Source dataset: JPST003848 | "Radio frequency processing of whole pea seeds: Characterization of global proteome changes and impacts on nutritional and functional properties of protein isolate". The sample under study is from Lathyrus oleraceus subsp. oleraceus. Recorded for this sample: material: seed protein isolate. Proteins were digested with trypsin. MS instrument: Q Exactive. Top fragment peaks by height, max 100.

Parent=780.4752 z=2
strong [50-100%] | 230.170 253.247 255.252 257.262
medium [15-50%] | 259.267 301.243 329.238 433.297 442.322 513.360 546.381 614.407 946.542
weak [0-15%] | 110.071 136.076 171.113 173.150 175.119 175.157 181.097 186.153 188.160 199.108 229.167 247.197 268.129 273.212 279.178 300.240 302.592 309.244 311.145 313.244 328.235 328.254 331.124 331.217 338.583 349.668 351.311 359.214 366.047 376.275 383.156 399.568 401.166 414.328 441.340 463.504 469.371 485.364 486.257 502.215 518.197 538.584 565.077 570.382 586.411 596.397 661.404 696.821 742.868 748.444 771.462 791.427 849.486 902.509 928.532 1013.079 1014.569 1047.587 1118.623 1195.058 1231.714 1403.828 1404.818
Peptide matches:
#1 (tmt)-VLATPTSDLGK(tmt): 99%
Mods: a TMT 6/10/11-plex tag on the N-terminus and a TMT 6/10/11-plex tag on K11; Molecular formula: C64[13C]8H124N14[15N]2O21; Calculated monoisotopic mass: 1558.9336 Da; Precursor mass error: +1.4 ppm; Explained intensity: 54%; Cleavages seen: 10 of 10; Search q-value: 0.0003; Protein match: 26S proteasome non-ATPase regulatory subunit 4 homolog (KIW84_043059, A0A9D5AU64); Position in protein: 61-71; Neutral mass: 1558.936 Da; Residues the ladder does not order: none
Ion assignments:
- y1, 376.275
- y2, 433.297
- y3, 546.381
- y4, 661.404
- y5, 748.444
- y6, 849.486
- y7, 946.542
- y8, 1047.587
- y9, 1118.623
- y10, 1231.714
- b1, 329.238
- b2, 442.322
- b3, 513.360
- b4, 614.407
- b8, 1014.569
- y7-H2O, 928.532
- b4-H2O, 596.397
- a1, 301.243
- a2, 414.328
- a3, 485.364
- a4, 586.411
- precursor-H2O^2, 771.462
- internal LG, 171.113
- internal TP-H2O, 181.097
- internal TP, 199.108
- internal PTSD, 401.166
- intact tag, 230.170